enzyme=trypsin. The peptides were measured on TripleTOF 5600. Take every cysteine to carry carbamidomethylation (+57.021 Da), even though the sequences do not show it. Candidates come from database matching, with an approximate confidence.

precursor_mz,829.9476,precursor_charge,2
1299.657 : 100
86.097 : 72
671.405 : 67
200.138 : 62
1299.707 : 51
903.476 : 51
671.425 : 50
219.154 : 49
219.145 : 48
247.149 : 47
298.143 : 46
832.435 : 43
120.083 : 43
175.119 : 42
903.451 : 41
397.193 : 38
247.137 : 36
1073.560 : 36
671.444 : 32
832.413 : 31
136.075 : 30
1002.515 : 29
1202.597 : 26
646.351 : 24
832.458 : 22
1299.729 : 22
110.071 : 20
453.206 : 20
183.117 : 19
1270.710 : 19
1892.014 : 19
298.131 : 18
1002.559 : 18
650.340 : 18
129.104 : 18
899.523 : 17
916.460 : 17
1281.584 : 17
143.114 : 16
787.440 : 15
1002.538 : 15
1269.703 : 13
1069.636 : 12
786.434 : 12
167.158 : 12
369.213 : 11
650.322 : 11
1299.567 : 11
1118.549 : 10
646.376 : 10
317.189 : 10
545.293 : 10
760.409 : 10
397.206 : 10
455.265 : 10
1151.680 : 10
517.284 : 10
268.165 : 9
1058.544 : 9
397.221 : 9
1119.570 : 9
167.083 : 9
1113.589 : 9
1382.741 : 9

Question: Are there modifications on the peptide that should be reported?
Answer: No, nothing to report.

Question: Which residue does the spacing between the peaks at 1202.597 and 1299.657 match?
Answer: Measured gap 97.060 versus residue mass 97.053: a match to proline (P).

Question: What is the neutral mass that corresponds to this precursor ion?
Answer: Evaluating 2 × (m/z − 1.00728) gives 1657.881 Da.

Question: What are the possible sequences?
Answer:
1. FVLPEAVAWTLAADR (0.99)

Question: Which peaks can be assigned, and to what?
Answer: 86.097 L/I immonium, 120.083 F immonium, 175.119 y1+, 219.145 a2+, 247.149 b2+, 397.206 int PEAV, 646.351 y6+, 650.340 y12++, 832.435 y7+, 903.476 y8+, 1002.538 y9+, 1073.560 y10+, 1202.597 y11+, 1299.657 y12+

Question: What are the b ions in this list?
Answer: b2.